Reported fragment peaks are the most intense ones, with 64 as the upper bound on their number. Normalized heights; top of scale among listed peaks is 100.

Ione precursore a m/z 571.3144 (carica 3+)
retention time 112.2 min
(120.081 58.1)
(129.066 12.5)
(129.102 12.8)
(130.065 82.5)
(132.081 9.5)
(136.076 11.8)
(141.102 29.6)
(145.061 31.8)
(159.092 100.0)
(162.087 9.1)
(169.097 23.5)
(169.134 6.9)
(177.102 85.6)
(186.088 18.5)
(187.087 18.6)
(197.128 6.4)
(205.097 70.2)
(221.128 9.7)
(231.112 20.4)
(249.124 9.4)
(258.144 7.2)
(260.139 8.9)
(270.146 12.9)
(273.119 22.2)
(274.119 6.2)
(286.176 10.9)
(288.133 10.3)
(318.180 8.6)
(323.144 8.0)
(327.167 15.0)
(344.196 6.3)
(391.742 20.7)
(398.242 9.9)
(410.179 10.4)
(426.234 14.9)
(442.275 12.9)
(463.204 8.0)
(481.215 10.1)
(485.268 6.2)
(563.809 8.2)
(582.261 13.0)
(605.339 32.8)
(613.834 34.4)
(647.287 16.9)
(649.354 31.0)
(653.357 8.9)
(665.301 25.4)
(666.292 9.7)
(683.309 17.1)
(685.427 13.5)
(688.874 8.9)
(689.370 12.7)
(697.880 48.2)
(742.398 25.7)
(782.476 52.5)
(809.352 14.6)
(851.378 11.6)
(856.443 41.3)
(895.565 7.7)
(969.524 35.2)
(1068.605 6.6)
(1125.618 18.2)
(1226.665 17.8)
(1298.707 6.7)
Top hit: GFLPATGVLNHYRPVA, probability 99%
Calculated monoisotopic mass: 1710.9206 Da; Precursor error: +0.5 ppm; Matched intensity: 53%; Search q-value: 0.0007; Peptide ends: one end was not made by the enzyme; Residues whose order the peaks leave open: G1-F2, P14-A16
Identified fragments:
* 177.102 = a_2
* 205.097 = b_2
* 120.081 = imm(F)
* 697.880 = y_13^2
* 856.443 = y_7
* 969.524 = y_8
* 613.834 = y_11^2
* 605.339 = y_5
* 649.354 = y_12^2
* 141.102 = int(PA-CO)
* 742.398 = y_6
* 169.097 = int(PA)
* 187.087 = b_2-H2O
* 1125.618 = y_10
* 1226.665 = y_11
* 327.167 = int(PATG)
* 426.234 = int(PATGV)
* 442.275 = y_4
* 270.146 = int(PAT)
* 689.370 = y_13-NH3^2
* 136.076 = imm(Y)
* 286.176 = y_3
* 688.874 = y_13-H2O^2
* 318.180 = b_3
* 258.144 = int(TGV)
* 169.134 = int(PV-CO)
* 1068.605 = y_9
* 197.128 = int(PV)
* 485.268 = y_8^2

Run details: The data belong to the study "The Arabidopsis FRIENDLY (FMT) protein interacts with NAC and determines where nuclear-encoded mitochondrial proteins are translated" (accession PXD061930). Sample organism: Arabidopsis thaliana. Experimental condition: material: seedlings; time: 8 days growth, 6 h biotin labelling; medium: liquid medium; extract: streptavidin-purified biotinylated proteins, on-bead trypsin digest. Proteolysis was carried out with trypsin. Instrument | Q Exactive Plus.